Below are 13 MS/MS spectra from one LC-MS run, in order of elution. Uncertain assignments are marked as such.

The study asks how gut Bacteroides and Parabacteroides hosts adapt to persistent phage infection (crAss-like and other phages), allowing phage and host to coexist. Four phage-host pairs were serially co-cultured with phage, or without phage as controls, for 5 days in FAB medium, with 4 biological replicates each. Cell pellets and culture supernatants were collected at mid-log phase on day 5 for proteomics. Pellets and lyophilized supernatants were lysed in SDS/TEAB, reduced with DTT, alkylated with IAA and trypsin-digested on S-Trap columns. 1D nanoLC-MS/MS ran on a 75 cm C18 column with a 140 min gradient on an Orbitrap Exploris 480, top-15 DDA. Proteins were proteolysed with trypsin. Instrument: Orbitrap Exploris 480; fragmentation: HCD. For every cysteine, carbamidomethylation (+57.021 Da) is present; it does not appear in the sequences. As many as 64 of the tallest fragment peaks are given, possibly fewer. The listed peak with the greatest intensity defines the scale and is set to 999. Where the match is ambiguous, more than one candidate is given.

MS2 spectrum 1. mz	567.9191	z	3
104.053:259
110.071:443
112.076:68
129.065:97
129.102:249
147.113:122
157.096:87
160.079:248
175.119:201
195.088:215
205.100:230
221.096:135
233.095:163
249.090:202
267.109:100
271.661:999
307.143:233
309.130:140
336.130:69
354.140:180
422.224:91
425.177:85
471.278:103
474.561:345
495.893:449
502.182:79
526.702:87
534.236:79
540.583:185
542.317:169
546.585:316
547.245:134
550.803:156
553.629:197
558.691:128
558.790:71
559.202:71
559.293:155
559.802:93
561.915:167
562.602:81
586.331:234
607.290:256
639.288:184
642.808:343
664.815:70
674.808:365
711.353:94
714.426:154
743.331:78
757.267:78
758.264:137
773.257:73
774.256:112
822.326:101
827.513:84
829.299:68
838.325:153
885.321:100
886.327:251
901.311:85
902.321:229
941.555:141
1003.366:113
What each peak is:
175.119: y1
542.317: y4
271.661: y4²⁺
639.288: y10²⁺
674.808: y11²⁺
743.331: y12²⁺
495.893: y12³⁺
534.236: y13³⁺
354.140: b3
425.177: b4
607.290: y10-CH4SO²⁺
642.808: y11-CH4SO²⁺
336.130: b3-H2O
546.585: precursor-CH4SO³⁺
561.915: precursor-H2O³⁺
104.053: immonium M
110.071: immonium H
Suggested sequence: TDHAAM[Oxidation]ECIDPNRR
Match probability: 90%
PTMs: oxidation on M6; Molecular formula: C66H108N24O25S2; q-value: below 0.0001

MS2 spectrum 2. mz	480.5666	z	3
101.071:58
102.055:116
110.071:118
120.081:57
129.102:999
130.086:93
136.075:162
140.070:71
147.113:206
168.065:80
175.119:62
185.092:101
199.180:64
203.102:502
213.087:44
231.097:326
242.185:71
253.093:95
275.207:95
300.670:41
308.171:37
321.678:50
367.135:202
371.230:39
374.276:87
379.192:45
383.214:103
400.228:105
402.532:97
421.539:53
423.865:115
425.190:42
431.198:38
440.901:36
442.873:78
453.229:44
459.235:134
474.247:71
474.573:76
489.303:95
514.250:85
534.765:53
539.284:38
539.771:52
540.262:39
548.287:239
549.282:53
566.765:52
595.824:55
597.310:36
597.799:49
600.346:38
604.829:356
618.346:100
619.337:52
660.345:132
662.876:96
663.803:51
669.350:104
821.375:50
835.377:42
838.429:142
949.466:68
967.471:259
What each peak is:
175.119: y1
383.214: y3
514.250: y4
321.678: y5²⁺
379.192: y6²⁺
566.765: y9²⁺
423.865: y10³⁺
663.803: y11²⁺
442.873: y11³⁺
308.171: b3
967.471: y8-H2O
534.765: y9-CH4SO²⁺
459.235: precursor-CH4SO³⁺
102.055: immonium E
110.071: immonium H
Suggested sequence: LGHM[Oxidation]VEDKMHAR
Match probability: 90%
PTMs: oxidation on M4; Molecular formula: C59H98N20O18S2; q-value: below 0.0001
Likely also present: TEIKEGYEDVKK (3+, m/z 480.25): y1 147.113, b2 231.097, y2 275.207, y3 374.276, y4 489.303, y5 618.346, y7 838.429

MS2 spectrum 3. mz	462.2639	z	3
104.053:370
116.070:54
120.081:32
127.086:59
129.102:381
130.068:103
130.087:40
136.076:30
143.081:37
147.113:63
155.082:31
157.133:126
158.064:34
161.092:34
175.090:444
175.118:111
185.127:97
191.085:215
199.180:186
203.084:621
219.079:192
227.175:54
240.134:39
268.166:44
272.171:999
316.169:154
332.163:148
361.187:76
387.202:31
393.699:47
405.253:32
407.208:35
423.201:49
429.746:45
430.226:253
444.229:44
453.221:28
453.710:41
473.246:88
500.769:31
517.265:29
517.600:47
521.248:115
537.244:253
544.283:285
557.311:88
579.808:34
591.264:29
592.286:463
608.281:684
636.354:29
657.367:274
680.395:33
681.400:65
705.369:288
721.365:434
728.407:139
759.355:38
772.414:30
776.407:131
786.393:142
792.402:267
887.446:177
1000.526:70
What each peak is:
175.118: y1
272.171: y2
387.202: y3
579.808: y10²⁺
636.354: y11²⁺
227.175: b2
557.311: b10²⁺
199.180: a2
Suggested sequence: LLKDKDATIDPR
Match probability: 90%
PTMs: none; Molecular formula: C60H105N17O20; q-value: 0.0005
Likely also present: M[Oxidation]AIANTMR (2+, m/z 462.22): b2 219.079, b3 332.163, y3 407.208, y4 521.248, y5 592.286, y6 705.369, y7 776.407

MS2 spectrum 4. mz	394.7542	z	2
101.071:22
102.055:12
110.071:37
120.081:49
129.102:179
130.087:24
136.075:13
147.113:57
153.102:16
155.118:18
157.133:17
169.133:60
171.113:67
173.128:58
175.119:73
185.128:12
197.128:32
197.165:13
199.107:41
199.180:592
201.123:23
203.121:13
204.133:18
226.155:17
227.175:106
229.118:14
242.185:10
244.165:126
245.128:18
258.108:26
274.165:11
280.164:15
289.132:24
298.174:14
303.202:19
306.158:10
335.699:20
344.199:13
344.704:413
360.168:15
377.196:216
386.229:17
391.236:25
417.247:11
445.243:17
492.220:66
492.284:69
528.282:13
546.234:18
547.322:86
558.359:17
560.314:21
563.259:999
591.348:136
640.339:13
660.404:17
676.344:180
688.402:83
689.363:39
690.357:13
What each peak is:
147.113: y1
204.133: y2
303.202: y3
547.322: y5
274.165: y5²⁺
660.404: y6
242.185: b2
129.102: y1-H2O
130.087: y1-NH3
120.081: immonium F
Suggested sequence: KIPFVGK
Match probability: 45%
Could also be: KLPFVGK (45%)
I/L variants: identical fragment masses.
Likely also present: TPVTFPK (2+, m/z 395.23): b2 199.107, y2 244.165, b3 298.174, y3 391.236, y4 492.284, y5 591.348, y6 688.402

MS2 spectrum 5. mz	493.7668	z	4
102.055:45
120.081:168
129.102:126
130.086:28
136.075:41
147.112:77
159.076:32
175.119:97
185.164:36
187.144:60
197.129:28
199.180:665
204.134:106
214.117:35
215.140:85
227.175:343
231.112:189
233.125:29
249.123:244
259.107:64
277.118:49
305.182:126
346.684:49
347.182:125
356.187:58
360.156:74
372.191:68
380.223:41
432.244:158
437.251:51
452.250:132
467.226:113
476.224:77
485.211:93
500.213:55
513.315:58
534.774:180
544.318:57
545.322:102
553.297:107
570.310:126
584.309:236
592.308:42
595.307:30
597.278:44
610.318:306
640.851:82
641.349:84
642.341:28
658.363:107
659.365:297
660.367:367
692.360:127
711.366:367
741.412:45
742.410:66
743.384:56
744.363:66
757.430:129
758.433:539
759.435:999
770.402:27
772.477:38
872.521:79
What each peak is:
147.112: y1
432.244: y4
595.307: y5
692.360: y6
346.684: y6²⁺
534.774: b9²⁺
584.309: b10²⁺
640.851: b11²⁺
129.102: y1-H2O
130.086: y1-NH3
102.055: immonium E
136.075: immonium Y
641.349: b11²⁺ isotope
Suggested sequence: KDNLNTRPEVIPYPSTK
Match probability: 90%
PTMs: none; Molecular formula: C87H142N24O28; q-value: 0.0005
Likely also present: EFTGTFTGK (2+, m/z 494.24): y2 204.134, b2 277.118, y3 305.182, y4 452.250, y5 553.297, y6 610.318, y7 711.366

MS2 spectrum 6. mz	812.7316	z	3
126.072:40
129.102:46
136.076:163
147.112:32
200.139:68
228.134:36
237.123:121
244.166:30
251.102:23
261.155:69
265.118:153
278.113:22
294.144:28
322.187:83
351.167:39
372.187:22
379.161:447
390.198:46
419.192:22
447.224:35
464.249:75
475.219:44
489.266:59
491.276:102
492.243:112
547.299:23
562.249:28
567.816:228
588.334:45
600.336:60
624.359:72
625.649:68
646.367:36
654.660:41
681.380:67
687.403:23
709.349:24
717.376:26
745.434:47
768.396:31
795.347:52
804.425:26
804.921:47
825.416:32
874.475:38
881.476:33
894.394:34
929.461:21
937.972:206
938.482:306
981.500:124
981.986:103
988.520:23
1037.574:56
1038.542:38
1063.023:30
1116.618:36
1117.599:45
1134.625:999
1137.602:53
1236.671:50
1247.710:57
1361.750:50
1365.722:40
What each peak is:
147.112: y1
244.166: y2
491.276: y9²⁺
717.376: y13²⁺
825.416: y15²⁺
937.972: y17²⁺
981.500: y18²⁺
1063.023: y19²⁺
475.219: b4
562.249: b5
129.102: y1-H2O
929.461: y17-NH3²⁺
294.144: b3-H2O
447.224: a4
136.076: immonium Y
938.482: y17²⁺ isotope
Suggested sequence: [Gln->pyro-Glu]-QTVYSPQTDHLSDPNRPSVSPK
Match probability: 90%
PTMs: cyclisation to pyroglutamate on the N-terminus; Molecular formula: C105H162N30O37; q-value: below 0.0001
Likely also present: TYNLPVGGHVVVENK (2+, m/z 813.43): y2 261.155, b2 265.118, b3 379.161, y3 390.198, y4 489.266, b4 492.243, y5 588.334, y6 687.403, y10 1037.574, b10 1038.542, y11 1134.625, b11 1137.602, b12 1236.671, y12 1247.710, y13 1361.750, b13 1365.722

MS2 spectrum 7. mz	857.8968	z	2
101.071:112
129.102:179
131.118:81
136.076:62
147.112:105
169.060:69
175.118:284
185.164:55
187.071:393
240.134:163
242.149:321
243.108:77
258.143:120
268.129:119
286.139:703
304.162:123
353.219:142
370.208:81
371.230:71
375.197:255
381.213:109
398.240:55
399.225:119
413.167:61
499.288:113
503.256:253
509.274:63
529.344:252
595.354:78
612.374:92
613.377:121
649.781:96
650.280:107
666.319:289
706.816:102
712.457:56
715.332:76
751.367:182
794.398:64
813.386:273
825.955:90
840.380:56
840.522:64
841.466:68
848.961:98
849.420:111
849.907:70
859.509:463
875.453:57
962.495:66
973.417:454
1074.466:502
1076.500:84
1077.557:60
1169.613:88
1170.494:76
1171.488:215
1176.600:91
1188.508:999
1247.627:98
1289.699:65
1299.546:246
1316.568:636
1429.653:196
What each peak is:
175.118: y1
304.162: y2
375.197: y3
503.256: y4
666.319: y5
813.386: y6
973.417: y7
1074.466: y8
1188.508: y9
1316.568: y10
1429.653: y11
715.332: y11²⁺
187.071: b2
286.139: b3
399.225: b4
1170.494: y9-H2O
1171.488: y9-NH3
1299.546: y10-NH3
649.781: y10-H2O²⁺
706.816: y11-NH3²⁺
169.060: b2-H2O
268.129: b3-H2O
381.213: b4-H2O
509.274: b5-H2O
258.143: a3
371.230: a4
242.149: int LQ
243.108: int QN
398.240: int GVLQ
101.071: immonium Q
136.076: immonium Y
650.280: y10-H2O²⁺ isotope
Suggested sequence: EGVLQNTCFYQAER
Match probability: 99%
PTMs: only the fixed ones; Molecular formula: C73H111N21O25S; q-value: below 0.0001

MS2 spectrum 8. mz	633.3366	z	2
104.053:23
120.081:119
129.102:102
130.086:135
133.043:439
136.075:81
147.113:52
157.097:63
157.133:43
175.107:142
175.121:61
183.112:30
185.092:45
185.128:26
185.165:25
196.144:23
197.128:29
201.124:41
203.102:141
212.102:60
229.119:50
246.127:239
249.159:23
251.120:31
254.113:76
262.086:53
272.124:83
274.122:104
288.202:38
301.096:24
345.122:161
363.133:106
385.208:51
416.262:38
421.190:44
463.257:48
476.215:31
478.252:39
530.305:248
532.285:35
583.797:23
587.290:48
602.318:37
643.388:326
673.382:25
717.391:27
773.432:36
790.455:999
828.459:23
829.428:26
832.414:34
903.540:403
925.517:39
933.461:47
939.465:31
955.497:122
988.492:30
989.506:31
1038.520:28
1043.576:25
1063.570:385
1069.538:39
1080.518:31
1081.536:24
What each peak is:
175.121: y1
288.202: y2
416.262: y3
530.305: y4
643.388: y5
790.455: y6
903.540: y7
1063.570: y8
532.285: y8²⁺
203.102: b2
363.133: b3
476.215: b4
773.432: y6-NH3
185.092: b2-H2O
345.122: b3-H2O
175.107: a2
246.127: int CI-CO
262.086: int TC
274.122: int CI
421.190: int CIF
120.081: immonium F
133.043: immonium C(cam)
Suggested sequence: TTCIFINQLR
Match probability: 99%
PTMs: only the fixed ones; Molecular formula: C55H92N16O16S; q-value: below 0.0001

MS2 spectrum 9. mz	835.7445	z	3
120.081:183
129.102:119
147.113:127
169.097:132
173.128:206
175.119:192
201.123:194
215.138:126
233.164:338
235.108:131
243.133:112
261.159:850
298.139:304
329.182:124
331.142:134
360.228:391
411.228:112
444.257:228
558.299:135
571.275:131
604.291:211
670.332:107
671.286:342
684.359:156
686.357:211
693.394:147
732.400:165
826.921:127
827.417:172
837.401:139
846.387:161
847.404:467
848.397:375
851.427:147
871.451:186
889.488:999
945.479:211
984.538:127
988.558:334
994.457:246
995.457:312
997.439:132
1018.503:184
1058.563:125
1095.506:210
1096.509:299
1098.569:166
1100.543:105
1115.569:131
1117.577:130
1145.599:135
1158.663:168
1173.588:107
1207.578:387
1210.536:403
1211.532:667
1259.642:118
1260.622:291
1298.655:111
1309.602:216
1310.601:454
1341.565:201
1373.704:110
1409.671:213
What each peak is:
147.113: y1
997.439: y8
1207.578: y10
604.291: y10²⁺
201.123: b2
871.451: b9
984.538: b10
1098.569: b11
1298.655: b13
129.102: y1-H2O
173.128: a2
Suggested sequence: SLVGKAEDAINAEPLCEVAYNNK
Match probability: 90%
PTMs: only the fixed ones; Molecular formula: C107H173N29O38S; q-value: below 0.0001
Likely also present: LFVVDTFCGANPATR (2+, m/z 834.41): y1 175.119, b2 261.159, b3 360.228, y4 444.257, y5 558.299, y7 686.357, y8 846.387

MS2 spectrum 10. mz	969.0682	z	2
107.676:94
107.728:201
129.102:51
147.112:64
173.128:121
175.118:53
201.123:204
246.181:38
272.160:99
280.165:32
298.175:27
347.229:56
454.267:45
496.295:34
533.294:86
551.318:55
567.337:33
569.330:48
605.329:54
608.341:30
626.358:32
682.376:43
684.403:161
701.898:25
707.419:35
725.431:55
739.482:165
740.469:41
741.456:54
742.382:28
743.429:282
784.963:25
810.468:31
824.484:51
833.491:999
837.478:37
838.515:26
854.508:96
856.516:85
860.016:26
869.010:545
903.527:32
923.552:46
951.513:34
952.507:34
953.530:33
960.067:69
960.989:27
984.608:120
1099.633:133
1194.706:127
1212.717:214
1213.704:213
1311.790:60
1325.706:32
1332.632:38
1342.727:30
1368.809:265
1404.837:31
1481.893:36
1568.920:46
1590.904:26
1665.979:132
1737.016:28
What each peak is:
147.112: y1
246.181: y2
347.229: y3
533.294: y5
743.429: y7
856.516: y8
984.608: y9
1099.633: y10
1212.717: y11
1311.790: y12
1368.809: y13
1481.893: y14
741.456: y14²⁺
1568.920: y15
784.963: y15²⁺
1665.979: y16
833.491: y16²⁺
1737.016: y17
869.010: y17²⁺
201.123: b2
272.160: b3
569.330: b6
626.358: b7
953.530: b10
1194.706: b12
1404.837: b14
1590.904: b16
129.102: y1-H2O
824.484: y16-H2O²⁺
860.016: y17-H2O²⁺
551.318: b6-H2O
608.341: b7-H2O
837.478: b17-H2O²⁺
173.128: a2
960.067: precursor-H2O²⁺
280.165: int PSL-H2O
298.175: int PSL
454.267: int DKLP
Suggested sequence: TVAPSLGVLDKLPIGETVK
Match probability: 99%
PTMs: none; Molecular formula: C88H153N21O27; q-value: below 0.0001

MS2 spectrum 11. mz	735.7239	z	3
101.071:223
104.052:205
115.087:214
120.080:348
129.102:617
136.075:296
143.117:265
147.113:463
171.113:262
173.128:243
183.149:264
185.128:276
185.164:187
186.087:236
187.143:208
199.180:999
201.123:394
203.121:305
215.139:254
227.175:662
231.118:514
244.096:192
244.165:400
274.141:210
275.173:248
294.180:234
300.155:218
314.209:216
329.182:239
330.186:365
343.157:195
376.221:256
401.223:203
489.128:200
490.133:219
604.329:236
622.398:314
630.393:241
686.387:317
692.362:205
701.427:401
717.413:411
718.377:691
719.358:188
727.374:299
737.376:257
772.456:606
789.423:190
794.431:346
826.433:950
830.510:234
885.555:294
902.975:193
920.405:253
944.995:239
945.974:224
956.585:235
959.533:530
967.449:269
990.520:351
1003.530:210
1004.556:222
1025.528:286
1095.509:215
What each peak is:
147.113: y1
630.393: y6
701.427: y7
772.456: y8
885.555: y9
956.585: y10
902.975: y19²⁺
231.118: b2
330.186: b3
401.223: b4
129.102: y1-H2O
201.123: y2-NH3
203.121: a2
300.155: int AEV
101.071: immonium Q
104.052: immonium M
136.075: immonium Y
Suggested sequence: VMVAPASGYTSGQALAAIAEVAK
Match probability: 80%
Could also be: VMVAPASGYTSGQALAALAEVAK (10%)
I/L variants: identical fragment masses.

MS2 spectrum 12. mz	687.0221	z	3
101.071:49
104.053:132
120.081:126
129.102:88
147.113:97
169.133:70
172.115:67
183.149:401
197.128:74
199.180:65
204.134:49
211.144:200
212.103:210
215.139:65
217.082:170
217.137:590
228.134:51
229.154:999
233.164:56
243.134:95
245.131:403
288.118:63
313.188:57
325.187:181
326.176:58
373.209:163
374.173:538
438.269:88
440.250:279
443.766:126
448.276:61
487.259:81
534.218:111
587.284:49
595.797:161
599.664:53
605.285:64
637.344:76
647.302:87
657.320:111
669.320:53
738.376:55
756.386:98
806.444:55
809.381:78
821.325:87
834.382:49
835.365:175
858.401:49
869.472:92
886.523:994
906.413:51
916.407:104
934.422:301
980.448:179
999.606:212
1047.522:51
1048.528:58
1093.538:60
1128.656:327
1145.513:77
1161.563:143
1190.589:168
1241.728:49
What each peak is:
147.113: y1
373.209: y3
809.381: y7
980.448: y9
1093.538: y10
1190.589: y11
595.797: y11²⁺
657.320: b7
756.386: b8
869.472: b9
129.102: y1-H2O
587.284: y5-H2O
906.413: y8-NH3
738.376: b8-H2O
101.071: a2
104.053: immonium M
120.081: immonium F
Suggested sequence: AGDTVNVVLPLGNGFTMPEK
Match probability: 90%
PTMs: none; Molecular formula: C91H147N23O29S; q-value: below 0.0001
Likely also present: MLELPEVLTLSK (2+, m/z 686.89): b2 245.131, b3 374.173, y4 448.276, b4 487.259, y8 886.523, y9 999.606, y10 1128.656, y11 1241.728

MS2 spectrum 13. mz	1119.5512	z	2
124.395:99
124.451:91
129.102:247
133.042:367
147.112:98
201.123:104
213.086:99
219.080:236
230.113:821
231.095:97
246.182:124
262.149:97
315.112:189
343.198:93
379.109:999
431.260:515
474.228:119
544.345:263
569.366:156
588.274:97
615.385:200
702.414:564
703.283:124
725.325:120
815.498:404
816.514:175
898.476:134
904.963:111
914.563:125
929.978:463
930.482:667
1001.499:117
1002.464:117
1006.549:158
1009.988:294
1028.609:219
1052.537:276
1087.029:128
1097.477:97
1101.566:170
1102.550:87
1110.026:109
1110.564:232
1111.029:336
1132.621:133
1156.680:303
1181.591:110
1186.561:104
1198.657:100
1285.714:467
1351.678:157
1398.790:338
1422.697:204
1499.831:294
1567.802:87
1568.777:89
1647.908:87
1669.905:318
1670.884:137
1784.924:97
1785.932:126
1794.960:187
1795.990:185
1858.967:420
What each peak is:
262.149: y2
474.228: y4
588.274: y5
725.325: y6
1052.537: y9
1181.591: y10
1351.678: y12
1567.802: y14
904.963: y16²⁺
1186.561: b12
1110.564: precursor-H2O²⁺
1111.029: precursor-NH3²⁺
Suggested sequence: GGSIDQISEAVETILHNPDSR
Match probability: 90%
PTMs: none; Molecular formula: C93H152N28O36; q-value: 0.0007
Likely also present: M[Oxidation]ACPDM[Oxidation]TLEQNVLSALGQVK (2+, m/z 1119.04): y1 147.112, b2 219.080, y2 246.182, b3 379.109, y4 431.260, y5 544.345, y6 615.385, y7 702.414, y8 815.498, y9 914.563, y10 1028.609, y12 1285.714, y13 1398.790, y14 1499.831